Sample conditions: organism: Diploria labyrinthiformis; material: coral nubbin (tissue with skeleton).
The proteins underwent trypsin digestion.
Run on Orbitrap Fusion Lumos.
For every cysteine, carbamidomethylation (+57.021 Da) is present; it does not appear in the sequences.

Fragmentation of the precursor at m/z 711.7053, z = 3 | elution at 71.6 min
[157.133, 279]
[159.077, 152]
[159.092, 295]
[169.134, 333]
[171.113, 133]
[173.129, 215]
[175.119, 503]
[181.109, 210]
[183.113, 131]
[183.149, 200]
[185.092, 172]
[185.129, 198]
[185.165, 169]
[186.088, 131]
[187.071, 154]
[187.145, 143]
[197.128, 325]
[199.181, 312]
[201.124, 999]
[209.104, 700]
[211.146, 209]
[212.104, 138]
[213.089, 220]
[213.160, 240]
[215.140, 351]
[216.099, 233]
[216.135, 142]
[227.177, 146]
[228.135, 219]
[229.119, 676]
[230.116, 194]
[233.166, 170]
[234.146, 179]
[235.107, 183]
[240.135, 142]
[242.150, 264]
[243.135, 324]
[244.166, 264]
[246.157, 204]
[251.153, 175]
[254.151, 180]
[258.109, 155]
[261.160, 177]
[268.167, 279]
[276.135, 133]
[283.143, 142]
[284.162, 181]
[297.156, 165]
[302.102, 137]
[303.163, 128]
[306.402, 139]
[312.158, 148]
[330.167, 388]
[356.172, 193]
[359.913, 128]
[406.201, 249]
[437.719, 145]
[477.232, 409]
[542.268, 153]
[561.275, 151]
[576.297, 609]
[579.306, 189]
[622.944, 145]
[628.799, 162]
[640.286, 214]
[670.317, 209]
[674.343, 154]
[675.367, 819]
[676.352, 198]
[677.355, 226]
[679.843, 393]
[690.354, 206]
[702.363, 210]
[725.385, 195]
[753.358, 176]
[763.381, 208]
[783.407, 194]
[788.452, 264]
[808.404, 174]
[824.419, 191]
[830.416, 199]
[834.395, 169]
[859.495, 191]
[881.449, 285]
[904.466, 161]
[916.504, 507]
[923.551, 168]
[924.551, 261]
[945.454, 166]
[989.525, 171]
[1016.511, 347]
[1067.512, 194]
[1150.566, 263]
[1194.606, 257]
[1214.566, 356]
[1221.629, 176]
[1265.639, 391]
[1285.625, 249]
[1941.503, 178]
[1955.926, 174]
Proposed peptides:
1) DLTPVAATVADYGAIVVAGDSK	90%
Modified residues: none | Formula: C94H153N23O33 | Precursor error: -2.8 ppm | Cleavages seen: 12 of 21 | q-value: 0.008 | Precursor neutral mass: 2132.094 Da | Order taken from the database: D1-L2, P4-V9, D11-Y12, G19-D20, S21-K22
Assignments: [(201.12, "a(2)"), (216.14, "y(2)-H2O"), (228.14, "int(VAG)"), (229.12, "b(2)"), (230.12, "y(5)-H2O^2"), (234.15, "y(2)"), (242.15, "int(VAA)"), (268.17, "int(PVA)"), (312.16, "b(3)-H2O"), (330.17, "b(3)"), (406.20, "y(4)"), (477.23, "y(5)"), (576.30, "y(6)"), (579.31, "b(6)-H2O"), (674.34, "y(14)-NH3^2"), (675.37, "y(7)"), (788.45, "y(8)"), (859.50, "y(9)"), (916.50, "y(10)"), (1194.61, "y(12)"), (1265.64, "y(13)")]